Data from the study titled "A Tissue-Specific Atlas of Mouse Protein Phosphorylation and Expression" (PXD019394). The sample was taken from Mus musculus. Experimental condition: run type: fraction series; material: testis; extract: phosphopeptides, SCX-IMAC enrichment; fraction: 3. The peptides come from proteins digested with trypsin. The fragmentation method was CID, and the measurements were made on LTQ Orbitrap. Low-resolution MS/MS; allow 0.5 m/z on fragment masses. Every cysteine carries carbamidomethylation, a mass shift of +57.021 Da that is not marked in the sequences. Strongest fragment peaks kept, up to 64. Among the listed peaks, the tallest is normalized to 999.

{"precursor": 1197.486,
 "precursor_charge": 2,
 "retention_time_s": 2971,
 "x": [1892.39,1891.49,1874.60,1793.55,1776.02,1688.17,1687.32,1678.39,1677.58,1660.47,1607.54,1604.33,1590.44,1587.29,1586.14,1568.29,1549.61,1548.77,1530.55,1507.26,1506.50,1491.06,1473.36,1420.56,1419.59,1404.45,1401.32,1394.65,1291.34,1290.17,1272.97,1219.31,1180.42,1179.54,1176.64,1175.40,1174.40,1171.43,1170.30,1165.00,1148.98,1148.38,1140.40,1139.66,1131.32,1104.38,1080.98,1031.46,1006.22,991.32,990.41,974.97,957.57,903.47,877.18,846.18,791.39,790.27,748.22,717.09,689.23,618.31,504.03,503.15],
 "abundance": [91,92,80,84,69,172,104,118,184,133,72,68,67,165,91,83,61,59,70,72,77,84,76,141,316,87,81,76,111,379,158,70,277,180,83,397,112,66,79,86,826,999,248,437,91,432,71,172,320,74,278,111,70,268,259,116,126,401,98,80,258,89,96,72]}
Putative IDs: {"YAWT[Phospho]DEEEDANSLTADNLEK": "99%"}
Elemental formula: C98H145N24O44P | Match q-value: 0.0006 | Residues whose order the peaks leave open: Y1-D5, E8-D9, N17-K20
Fragment ions: 1148.38 = p-H3PO4²⁺, 1104.38 = y10, 790.27 = y7, 1175.40 = y11, 1290.17 = b10, 1006.22 = b8-H3PO4, 1419.59 = y13, 990.41 = y9, 903.47 = y8, 877.18 = b7-H3PO4, 689.23 = y6, 1677.58 = y15, 1031.46 = y18-H3PO4²⁺, 1587.29 = b13-NH3, 1420.56 = y13 M+1, 791.39 = y7 M+1, 1678.39 = y15 M+1, 846.18 = b6, 974.97 = b7, 1291.34 = b10 M+1, 748.22 = b6-H3PO4, 504.03 = b4-H3PO4, 1891.49 = b16, 1892.39 = b16 M+1, 618.31 = y5, 1404.45 = b11, 1793.55 = b16-H3PO4, 717.09 = b5, 1874.60 = b16-NH3, 1506.50 = b13-H3PO4, 1473.36 = b12-H2O, 991.32 = y9 M+1, 1607.54 = b14-H3PO4, 503.15 = y4, 1219.31 = b9, 1530.55 = y14-H2O, 1604.33 = b13, 1549.61 = y14 M+1, 1548.77 = y14